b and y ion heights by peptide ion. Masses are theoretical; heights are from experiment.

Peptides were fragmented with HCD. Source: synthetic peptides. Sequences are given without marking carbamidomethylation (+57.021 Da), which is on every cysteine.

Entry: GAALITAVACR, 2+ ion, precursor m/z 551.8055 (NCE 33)
677.34	100 "y6"
200.10	70 "b3"
790.42	51 "y7"
313.19	47 "b4"
576.29	30 "y5"
505.26	22 "y4"
406.19	16 "y3"
129.07	10 "b2"
903.51	7 "y8"
175.12	6 "y1"
335.15	5 "y2"
426.27	5 "b5"
974.55	2 "y9"
527.32	1 "b6"

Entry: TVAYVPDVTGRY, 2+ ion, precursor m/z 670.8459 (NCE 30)
807.40	100 "y7"
272.16	33 "b3"
201.12	29 "b2"
1140.57	26 "y10"
435.22	18 "b4"
906.47	16 "y8"
1069.53	13 "y9"
595.32	12 "y5"
404.20	8 "y7++"
496.25	3 "y4"
534.29	3 "b5"
453.74	2 "y8++"
710.35	2 "y6"
395.20	1 "y3"

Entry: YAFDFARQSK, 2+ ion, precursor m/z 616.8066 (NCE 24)
499.76	100 "y8++"
235.11	60 "b2"
998.51	60 "y8"
497.20	40 "b4"
535.27	40 "y9++"
736.41	40 "y6"
851.44	40 "y7"

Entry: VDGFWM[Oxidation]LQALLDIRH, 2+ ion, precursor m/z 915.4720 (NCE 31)
425.26	100 "y3"
837.49	74 "y7"
965.55	71 "y8"
1078.64	70 "y9"
540.29	50 "y4"
766.46	45 "y6"
1225.67	38 "y10"
653.37	33 "y5"
156.08	31 "y1"
312.18	28 "y2"
272.12	25 "b3"
706.38	21 "y11++"
419.19	16 "b4"
752.31	15 "b6"
1411.75	15 "y11"
605.27	14 "b5"
808.42	14 "y13++"
865.39	8 "b7"
865.94	8 "y14++"
215.10	7 "b2"
1064.49	7 "b9"
613.34	6 "y10++"
993.45	6 "b8"
1177.57	6 "b10"

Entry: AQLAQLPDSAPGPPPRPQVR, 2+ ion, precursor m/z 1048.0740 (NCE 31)
629.85	100 "y12++"
175.12	17 "y1"
313.19	12 "b3"
200.10	8 "b2"
625.37	8 "b6"
735.89	8 "y14++"
1258.70	8 "y12"
1470.78	8 "y14"
384.22	4 "b4"
499.30	4 "y4"
512.28	4 "b5"
550.82	4 "y10++"

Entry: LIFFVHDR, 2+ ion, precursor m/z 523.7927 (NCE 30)
820.41	100 "y6"
410.71	41 "y6++"
673.34	39 "y5"
227.18	27 "b2"
526.27	27 "y4"
427.20	17 "y3"
175.12	10 "y1"
467.25	10 "y7++"
337.17	7 "y5++"
374.24	7 "b3"
933.49	5 "y7"
290.15	4 "y2"
263.64	3 "y4++"
521.31	1 "b4"

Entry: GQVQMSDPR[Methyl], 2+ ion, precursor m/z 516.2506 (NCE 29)
286.19	100 "y2"
186.09	44 "b2"
747.35	28 "y6"
619.29	19 "y5"
846.41	18 "y7"
285.16	10 "b3"
488.25	8 "y4"
189.13	5 "y1"
413.21	2 "b4"
423.71	2 "y7++"

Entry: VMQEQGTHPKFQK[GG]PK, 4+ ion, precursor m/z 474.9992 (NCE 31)
769.91	100 "y12++"
493.79	96 "y7++"
641.36	88 "y10++"
761.43	54 "y5"
705.39	48 "y11++"
986.58	41 "y7"
244.17	35 "y2"
562.32	30 "y8++"
833.94	28 "y13++"
231.12	22 "b2"
599.97	22 "y14+++"
470.59	12 "y11+++"
612.85	12 "y9++"
486.30	11 "y3"
556.29	10 "y13+++"
614.36	8 "y4"
889.53	7 "y6"
147.11	6 "y1"
427.91	6 "y10+++"
445.27	5 "y6++"

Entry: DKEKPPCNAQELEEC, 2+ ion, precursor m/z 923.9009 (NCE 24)
834.88	100 "b14++"
1346.54	60 "y11"
501.27	53 "b4"
770.36	47 "b13++"
179.05	20 "y1"
308.09	20 "y2"
373.17	20 "b3"
866.39	20 "y14++"
1410.67	20 "b12"
1539.71	20 "b13"
244.13	13 "b2"
437.13	13 "y3"
550.22	13 "y4"
705.84	13 "b12++"
1040.48	13 "b9"
1168.54	13 "b10"
1297.58	13 "b11"

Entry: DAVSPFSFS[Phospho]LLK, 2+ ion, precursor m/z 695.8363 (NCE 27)
1018.50	100 "y8"
1105.53	73 "y9"
187.07	61 "b2"
286.14	60 "b3"
509.75	57 "y8++"
373.17	44 "b4"
553.27	33 "y9++"
147.11	27 "y1"
774.38	20 "y6"
687.35	14 "y5"
1204.60	11 "y10"
260.20	6 "y2"
540.28	4 "y4"

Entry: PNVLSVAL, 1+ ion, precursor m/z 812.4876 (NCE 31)
311.17	100 "b3"
212.10	53 "b2"
424.26	29 "b4"
511.29	16 "b5"
610.36	8 "b6"
681.39	8 "b7"
203.14	2 "y2"
502.32	2 "y5"

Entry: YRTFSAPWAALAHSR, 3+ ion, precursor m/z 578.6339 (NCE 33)
726.36	100 "b6"
725.41	71 "y7"
654.37	68 "y6"
470.25	51 "y4"
583.33	41 "y5"
911.48	24 "y8"
399.21	20 "y3"
412.21	19 "b7++"
1009.49	16 "b8"
540.77	13 "b9++"
504.77	10 "y9++"
1151.56	10 "b10"
292.17	9 "y5++"
505.25	9 "b8++"
175.12	8 "y1"
262.15	8 "y2"
327.69	8 "y6++"
1080.53	8 "b9"
200.11	6 "y3++"
235.63	6 "y4++"
1008.54	6 "y9"
363.21	5 "y7++"
576.29	4 "b10++"
363.68	3 "b6++"
823.41	3 "b7"
456.25	1 "y8++"

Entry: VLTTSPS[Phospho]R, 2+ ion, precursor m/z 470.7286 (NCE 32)
213.16	100 "b2"
728.30	77 "y6"
627.25	19 "y5"
175.12	17 "y1"
314.21	15 "b3"
526.20	15 "y4"
841.38	11 "y7"
439.17	6 "y3"
342.12	2 "y2"

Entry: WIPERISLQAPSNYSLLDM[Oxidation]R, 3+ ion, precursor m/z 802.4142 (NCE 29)
1053.54	100 "y18++"
606.29	24 "y10++"
322.15	22 "y2"
300.17	20 "b2"
1194.66	17 "b10"
1211.57	17 "y10"
750.38	16 "y6"
550.27	9 "y4"
913.44	8 "y7"
663.35	7 "y5"
1123.63	7 "b9"
437.18	6 "y3"
641.81	6 "y11++"
1027.49	6 "y8"
1114.52	6 "y9"
995.57	3 "b8"
1282.61	3 "y11"
175.12	2 "y1"
940.49	2 "y16++"
1110.08	2 "y19++"
882.48	1 "b7"